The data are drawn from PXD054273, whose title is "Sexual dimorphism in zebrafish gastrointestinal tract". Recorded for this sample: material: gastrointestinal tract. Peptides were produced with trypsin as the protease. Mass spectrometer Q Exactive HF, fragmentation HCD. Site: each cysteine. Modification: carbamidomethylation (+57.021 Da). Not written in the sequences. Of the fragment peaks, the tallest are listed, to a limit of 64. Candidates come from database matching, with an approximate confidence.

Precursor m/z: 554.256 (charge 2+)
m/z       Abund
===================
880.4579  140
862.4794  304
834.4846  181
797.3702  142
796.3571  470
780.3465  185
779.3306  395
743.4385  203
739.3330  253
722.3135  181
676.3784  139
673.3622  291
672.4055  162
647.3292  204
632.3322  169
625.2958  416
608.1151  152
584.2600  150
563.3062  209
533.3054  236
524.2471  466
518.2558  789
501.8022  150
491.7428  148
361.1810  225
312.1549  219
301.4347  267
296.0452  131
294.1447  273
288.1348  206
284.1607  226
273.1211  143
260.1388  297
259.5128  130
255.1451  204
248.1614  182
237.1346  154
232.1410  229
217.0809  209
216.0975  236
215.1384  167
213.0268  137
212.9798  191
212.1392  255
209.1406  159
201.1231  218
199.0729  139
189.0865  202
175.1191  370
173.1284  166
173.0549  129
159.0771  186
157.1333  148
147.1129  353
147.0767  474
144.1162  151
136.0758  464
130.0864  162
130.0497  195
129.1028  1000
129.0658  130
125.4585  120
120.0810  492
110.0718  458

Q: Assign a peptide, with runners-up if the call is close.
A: [-17.0265]-QSIGNTYEGR (firm, 99%)

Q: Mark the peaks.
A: 175.1191 y1, 232.1410 y2, 361.1810 y3, 524.2471 y4, 625.2958 y5, 739.3330 y6, 796.3571 y7, 199.0729 b2, 312.1549 b3, 584.2600 b6, 722.3135 y6-NH3, 779.3306 y7-NH3, 294.1447 b3-H2O, 284.1607 a3, 273.1211 GNT internal, 136.0758 immonium Y

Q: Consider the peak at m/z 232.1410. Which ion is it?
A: What appears at m/z 232.1410 is y2, namely the last 2 residues (GR), charge 1+.

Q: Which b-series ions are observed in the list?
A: b2, b3 and b6.

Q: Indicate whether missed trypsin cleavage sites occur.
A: None.

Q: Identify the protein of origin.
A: Carboxypeptidase B (cpb1, F1QJN9), residues 141 to 150.